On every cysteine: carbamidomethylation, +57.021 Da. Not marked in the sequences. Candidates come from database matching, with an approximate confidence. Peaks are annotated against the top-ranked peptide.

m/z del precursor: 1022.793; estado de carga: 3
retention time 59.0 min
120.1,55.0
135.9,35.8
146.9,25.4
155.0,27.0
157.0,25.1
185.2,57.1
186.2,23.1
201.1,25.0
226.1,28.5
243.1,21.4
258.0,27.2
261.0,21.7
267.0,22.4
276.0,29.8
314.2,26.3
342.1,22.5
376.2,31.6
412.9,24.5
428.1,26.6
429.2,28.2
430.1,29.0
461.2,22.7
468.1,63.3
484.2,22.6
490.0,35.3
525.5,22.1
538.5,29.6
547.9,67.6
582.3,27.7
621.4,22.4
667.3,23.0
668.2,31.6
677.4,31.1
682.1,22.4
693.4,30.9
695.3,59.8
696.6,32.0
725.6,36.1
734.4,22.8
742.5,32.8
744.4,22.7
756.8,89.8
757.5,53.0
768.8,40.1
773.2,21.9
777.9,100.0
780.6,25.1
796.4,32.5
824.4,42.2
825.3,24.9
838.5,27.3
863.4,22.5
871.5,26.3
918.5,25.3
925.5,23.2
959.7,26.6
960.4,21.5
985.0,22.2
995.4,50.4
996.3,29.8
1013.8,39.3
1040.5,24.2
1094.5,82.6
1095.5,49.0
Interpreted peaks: 468.1 y4 | 796.4 y7 +NTI | 925.5 y8 +E | 1040.5 y9 +D | 756.8 y13 2+ | 267.0 b2 +HE | 582.3 b5 +DSL | 695.3 b6 +L | 824.4 b7 +E | 412.9 b7 2+ | 995.4 b9 +GN | 1094.5 b10 +V | 547.9 b10 2+ | 621.4 b11 2+ +F | 742.5 b13 2+ +QN | 777.9 b14 2+ +A | 1013.8 b18 2+ | 201.1 y2-NH3 | 863.4 b8-H2O | 768.8 b14-H2O 2+ | 667.3 a6 | 120.1 immonium F | 135.9 immonium Y | 825.3 b7 M+1 | 996.3 b9 M+1 | 1095.5 b10 M+1
Top hit: HEDSLLEGNVFQNAPEDMDENTIYSAK
Confidence: 0.99
Mods: none; Formula: C130H196N34O50S; Theoretical neutral mass: 3065.3560 Da; Matched intensity: 51%; Organism: Saccharomyces cerevisiae; Precursor neutral mass: 3065.357 Da

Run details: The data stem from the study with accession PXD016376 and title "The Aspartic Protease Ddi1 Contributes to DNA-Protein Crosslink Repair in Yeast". The origin of the sample is Saccharomyces cerevisiae. Recorded for this sample: material: chromatin fraction. Proteolysis was carried out with trypsin. Run on Orbitrap Fusion, fragmented with HCD. Expect fragment mass errors of up to 0.5 m/z.